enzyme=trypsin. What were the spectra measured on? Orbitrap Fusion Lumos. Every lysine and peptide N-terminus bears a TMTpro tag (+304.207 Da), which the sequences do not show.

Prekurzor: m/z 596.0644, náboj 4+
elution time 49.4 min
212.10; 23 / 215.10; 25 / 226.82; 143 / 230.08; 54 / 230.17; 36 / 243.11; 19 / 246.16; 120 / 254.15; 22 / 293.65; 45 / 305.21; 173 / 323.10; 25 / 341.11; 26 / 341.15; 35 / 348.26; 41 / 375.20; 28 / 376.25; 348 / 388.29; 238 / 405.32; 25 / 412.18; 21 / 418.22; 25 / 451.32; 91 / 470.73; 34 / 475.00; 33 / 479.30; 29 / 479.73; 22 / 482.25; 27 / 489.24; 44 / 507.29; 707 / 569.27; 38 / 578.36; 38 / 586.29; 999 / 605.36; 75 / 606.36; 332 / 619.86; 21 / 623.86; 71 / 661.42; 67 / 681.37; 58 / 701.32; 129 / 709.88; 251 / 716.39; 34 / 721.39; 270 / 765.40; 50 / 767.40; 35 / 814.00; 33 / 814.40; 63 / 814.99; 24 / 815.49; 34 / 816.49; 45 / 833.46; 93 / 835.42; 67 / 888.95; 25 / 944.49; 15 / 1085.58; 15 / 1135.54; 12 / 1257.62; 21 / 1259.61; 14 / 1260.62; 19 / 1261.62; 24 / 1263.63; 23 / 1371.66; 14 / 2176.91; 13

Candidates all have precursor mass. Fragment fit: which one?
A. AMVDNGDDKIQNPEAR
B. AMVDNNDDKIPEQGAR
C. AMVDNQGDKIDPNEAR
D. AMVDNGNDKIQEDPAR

C (AMVDNQGDKIDPNEAR).

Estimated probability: 99%
What each peak is: 212.10 -> PN internal; 215.10 -> VD internal; 230.08 -> DN internal; 243.11 -> NQ internal; 246.16 -> y2; 293.65 -> y5++; 305.21 -> whole tag; 341.15 -> PNE internal; 348.26 -> a1; 375.20 -> y3; 376.25 -> b1; 412.18 -> PNEA internal; 479.30 -> a2; 489.24 -> y4; 507.29 -> b2; 569.27 -> y5-NH3; 578.36 -> a3; 586.29 -> y5; 605.36 -> GDK internal; 606.36 -> b3; 623.86 -> y8++; 661.42 -> DKI internal; 681.37 -> y9++; 701.32 -> y6; 709.88 -> y10++; 721.39 -> b4; 765.40 -> y11-NH3++; 814.40 -> y7; 835.42 -> b5; 1135.54 -> b8